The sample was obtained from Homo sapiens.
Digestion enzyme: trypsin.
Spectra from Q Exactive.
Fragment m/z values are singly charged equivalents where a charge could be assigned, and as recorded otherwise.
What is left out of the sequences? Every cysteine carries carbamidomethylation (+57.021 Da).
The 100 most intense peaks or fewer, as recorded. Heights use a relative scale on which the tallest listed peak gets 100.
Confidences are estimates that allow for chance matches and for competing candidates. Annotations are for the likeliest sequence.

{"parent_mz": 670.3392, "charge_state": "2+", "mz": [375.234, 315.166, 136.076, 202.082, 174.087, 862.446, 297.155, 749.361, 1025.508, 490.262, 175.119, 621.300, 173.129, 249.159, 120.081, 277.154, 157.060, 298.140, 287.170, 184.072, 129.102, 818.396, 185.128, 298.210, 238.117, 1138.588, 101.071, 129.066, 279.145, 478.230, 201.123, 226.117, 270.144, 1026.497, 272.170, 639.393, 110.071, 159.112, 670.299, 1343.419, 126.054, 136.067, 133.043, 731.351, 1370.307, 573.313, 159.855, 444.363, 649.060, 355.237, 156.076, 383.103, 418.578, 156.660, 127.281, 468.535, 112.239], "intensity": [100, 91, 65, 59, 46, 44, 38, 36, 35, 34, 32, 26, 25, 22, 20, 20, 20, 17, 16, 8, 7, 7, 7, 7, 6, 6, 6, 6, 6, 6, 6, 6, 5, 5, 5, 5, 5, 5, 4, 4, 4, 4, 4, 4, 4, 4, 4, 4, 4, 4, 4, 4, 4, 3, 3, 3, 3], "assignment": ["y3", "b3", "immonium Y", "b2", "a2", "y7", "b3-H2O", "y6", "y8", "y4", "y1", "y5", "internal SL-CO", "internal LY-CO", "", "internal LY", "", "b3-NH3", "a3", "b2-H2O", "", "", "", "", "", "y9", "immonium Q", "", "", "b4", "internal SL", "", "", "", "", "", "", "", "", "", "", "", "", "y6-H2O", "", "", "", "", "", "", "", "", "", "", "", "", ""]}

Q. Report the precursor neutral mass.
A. Using (m/z − 1.00728) × 2, the mass is 1338.664 Da.

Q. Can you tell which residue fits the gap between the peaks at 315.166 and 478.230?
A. Difference 163.064, in line with tyrosine (Y) (residue mass 163.063).

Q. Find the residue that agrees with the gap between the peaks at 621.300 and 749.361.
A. Gap of 128.061 observed, consistent with residue mass 128.059 for glutamine (Q).

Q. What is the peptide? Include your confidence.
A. NSLYLQMN[Deamidated]SLR [very strong]

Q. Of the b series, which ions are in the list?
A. b2, b3 and b4.